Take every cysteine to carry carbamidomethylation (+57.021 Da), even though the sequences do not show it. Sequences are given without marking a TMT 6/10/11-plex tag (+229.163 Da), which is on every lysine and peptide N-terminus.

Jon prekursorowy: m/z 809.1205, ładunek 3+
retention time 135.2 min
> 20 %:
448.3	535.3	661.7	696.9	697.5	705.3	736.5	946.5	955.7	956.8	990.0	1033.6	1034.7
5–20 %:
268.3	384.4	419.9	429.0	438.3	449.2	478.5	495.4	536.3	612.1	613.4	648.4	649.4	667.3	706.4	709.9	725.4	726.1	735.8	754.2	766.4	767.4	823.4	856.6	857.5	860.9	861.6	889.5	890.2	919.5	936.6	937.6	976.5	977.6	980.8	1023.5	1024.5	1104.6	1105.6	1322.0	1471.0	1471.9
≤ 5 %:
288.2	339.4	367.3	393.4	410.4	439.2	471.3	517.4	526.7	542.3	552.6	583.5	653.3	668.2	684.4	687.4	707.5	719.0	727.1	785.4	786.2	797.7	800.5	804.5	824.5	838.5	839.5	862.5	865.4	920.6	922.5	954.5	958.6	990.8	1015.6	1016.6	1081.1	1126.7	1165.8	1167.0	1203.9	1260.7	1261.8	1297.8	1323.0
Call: QLAAATAVPLGVAGGDVGLSCLR
Confidence in the match: 0.99
Lower-ranked matches: -
PTMs: only the fixed ones | Calculated monoisotopic mass: 2424.3362 Da | Matched intensity: 65% | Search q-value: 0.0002 | Source protein: F-box domain-containing protein (PAPYR_3496, A0ABQ8UMQ5) | Protein positions: 732-754 | Protein's organism: Paratrimastix pyriformis | Observed mass: 2424.340 Da | Stretches of unproven order: Q1-A3, T6-A7, P9-L10, L22-R23
Annotation:
288.2 → y2 +LR
448.3 → y3 +C
535.3 → y4 +S
648.4 → y5 +L
705.3 → y6 +G
804.5 → y7 +V
919.5 → y8 +D
976.5 → y9 +G
1033.6 → y10 +G
1104.6 → y11 +A
1260.7 → y13 +GV
735.8 → y15^2 +PL
542.3 → b3 +QLA
613.4 → b4 +A
684.4 → b5 +A
856.6 → b7 +TA
955.7 → b8 +V
478.5 → b8^2
1165.8 → b10 +PL
612.1 → b11^2 +G
1322.0 → b12 +V
661.7 → b12^2
696.9 → b13^2 +A
725.4 → b14^2 +G
946.5 → b19^2
990.0 → b20^2 +S
1015.6 → y10-H2O
838.5 → b7-H2O
449.2 → y3 isotope
536.3 → y4 isotope
649.4 → y5 isotope
706.4 → y6 isotope
857.5 → b7 isotope
920.6 → y8 isotope
956.8 → b8 isotope
977.6 → y9 isotope
1105.6 → y11 isotope
1323.0 → b12 isotope

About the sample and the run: Organism: Paratrimastix pyriformis. Digestion protease: trypsin. The fragmentation method was CID, and the measurements were made on Orbitrap Fusion. Low-resolution MS/MS; allow 0.5 m/z on fragment masses.